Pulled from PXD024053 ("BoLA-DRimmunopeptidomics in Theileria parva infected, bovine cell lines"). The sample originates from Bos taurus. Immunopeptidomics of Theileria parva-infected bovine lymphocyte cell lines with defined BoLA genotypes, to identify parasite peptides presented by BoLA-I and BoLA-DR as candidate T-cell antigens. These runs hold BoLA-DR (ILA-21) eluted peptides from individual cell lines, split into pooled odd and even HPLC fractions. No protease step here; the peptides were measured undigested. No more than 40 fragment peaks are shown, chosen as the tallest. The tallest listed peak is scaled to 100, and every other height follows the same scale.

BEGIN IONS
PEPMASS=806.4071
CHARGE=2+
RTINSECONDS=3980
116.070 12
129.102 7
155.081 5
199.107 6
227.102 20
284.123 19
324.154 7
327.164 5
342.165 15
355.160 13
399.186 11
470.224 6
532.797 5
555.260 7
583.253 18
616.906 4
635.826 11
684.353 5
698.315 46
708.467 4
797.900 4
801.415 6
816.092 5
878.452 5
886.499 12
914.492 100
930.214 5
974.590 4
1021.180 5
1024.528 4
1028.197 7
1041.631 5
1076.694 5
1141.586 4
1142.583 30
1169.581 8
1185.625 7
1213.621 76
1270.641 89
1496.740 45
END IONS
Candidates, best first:
1) TPMLMRALPMAGPEP: 99%
Theoretical neutral mass: 1610.7983 Da; Mass error: +0.8 ppm; Matched intensity: 87%; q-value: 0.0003; Measured neutral mass: 1610.800 Da; Order not shown by the fragments: T1-P2, M3-L4, M5-A7, P9-M10
Peak identities:
116.070  y1+
155.081  int. GP
199.107  b2+
227.102  y2-H2O+
284.123  int. GPE
324.154  y3-H2O+
342.165  y3+
355.160  int. AGPE
399.186  y4+
470.224  y5+
583.253  y6-H2O+
635.826  b12++
684.353  b13++
698.315  y7+
801.415  b7+
886.499  a8+
914.492  b8+
1142.583  b10+
1169.581  y11+
1185.625  a11+
1213.621  b11+
1270.641  b12+
1496.740  b14+